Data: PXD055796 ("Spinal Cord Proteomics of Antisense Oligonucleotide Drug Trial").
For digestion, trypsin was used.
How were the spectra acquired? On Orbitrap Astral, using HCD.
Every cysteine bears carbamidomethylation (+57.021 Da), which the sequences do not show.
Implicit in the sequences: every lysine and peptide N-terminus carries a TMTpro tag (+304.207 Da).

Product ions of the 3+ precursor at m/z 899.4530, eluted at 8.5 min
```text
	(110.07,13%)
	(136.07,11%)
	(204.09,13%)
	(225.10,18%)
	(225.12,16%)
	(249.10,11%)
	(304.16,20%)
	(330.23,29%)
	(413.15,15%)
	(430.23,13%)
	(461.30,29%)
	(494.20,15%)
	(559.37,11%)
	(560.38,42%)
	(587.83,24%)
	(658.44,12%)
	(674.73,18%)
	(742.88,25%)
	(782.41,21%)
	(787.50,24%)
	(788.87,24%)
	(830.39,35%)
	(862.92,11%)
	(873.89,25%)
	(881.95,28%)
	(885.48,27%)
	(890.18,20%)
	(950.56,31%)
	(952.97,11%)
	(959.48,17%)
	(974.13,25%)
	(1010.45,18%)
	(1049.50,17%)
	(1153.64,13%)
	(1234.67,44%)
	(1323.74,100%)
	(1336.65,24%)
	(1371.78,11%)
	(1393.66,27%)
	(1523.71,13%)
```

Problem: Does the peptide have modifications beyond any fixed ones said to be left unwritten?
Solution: No, there is none to report.

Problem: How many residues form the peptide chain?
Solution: 21 amino acid residues.

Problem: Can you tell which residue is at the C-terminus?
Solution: Arginine (R)

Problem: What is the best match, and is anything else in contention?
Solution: VGVVQYSHEGTFEAIQLDDER, 0.99

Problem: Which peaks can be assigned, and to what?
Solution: 304.16 y2, 959.48 y8, 1336.65 y11, 1393.66 y12, 830.39 y14^2, 873.89 y15^2, 461.30 b2, 560.38 b3, 787.50 b5, 950.56 b6, 587.83 b8^2, 1010.45 y17-H2O^2, 952.97 b15-NH3^2, 110.07 imm. H, 136.07 imm. Y

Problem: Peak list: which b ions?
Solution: b2, b3, b5, b6 and b8.